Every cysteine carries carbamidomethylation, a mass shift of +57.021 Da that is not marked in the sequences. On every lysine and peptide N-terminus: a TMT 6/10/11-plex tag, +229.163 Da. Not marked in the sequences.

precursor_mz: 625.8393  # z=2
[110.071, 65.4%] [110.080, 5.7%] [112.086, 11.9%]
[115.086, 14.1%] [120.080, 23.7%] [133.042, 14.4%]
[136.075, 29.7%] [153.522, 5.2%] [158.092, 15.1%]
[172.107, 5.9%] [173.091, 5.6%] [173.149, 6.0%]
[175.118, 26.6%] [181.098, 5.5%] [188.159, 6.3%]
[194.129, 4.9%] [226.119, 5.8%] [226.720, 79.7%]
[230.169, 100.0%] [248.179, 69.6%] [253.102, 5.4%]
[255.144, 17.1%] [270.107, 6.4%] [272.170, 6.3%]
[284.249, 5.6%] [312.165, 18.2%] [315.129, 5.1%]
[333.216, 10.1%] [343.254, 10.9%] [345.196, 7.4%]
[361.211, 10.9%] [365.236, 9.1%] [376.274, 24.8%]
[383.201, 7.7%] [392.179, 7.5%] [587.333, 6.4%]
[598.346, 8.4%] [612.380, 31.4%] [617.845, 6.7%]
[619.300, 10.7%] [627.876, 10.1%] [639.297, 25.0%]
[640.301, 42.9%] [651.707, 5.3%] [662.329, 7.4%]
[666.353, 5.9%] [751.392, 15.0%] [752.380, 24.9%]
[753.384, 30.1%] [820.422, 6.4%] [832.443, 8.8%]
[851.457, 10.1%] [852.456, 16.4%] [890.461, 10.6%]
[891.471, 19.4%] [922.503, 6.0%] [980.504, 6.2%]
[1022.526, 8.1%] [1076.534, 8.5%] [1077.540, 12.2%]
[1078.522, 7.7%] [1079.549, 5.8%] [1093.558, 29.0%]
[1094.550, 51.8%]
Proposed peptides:
  MYDLVAGPR: firm
Molecular formula: C53[13C]4H92N13[15N]O15S; Precursor error: -4.1 ppm; Intensity explained: 35%; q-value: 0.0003; Protein's organism: Arabidopsis thaliana; Precursor neutral mass: 1249.664 Da; Stretches of unproven order: Y2-D3
Ions assigned:
* 175.118 = y1
* 272.170 = y2
* 612.380 = y6
* 890.461 = y8
* 361.211 = b1
* 639.297 = b3
* 752.380 = b4
* 851.457 = b5
* 922.503 = b6
* 1076.534 = b8
* 158.092 = y1-NH3
* 255.144 = y2-NH3
* 312.165 = y3-NH3
* 383.201 = y4-NH3
* 333.216 = a1
* 226.119 = int AGP
* 392.179 = int YDL
* 112.086 = imm R-NH3
* 136.075 = imm Y
* 230.169 = cleaved tag

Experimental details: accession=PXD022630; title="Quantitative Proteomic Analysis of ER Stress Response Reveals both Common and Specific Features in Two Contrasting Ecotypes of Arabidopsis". Sample species: Arabidopsis thaliana. Experimental condition: material: whole seedlings. Protein digestion was performed with trypsin. Instrument: Q Exactive (fragmentation by HCD).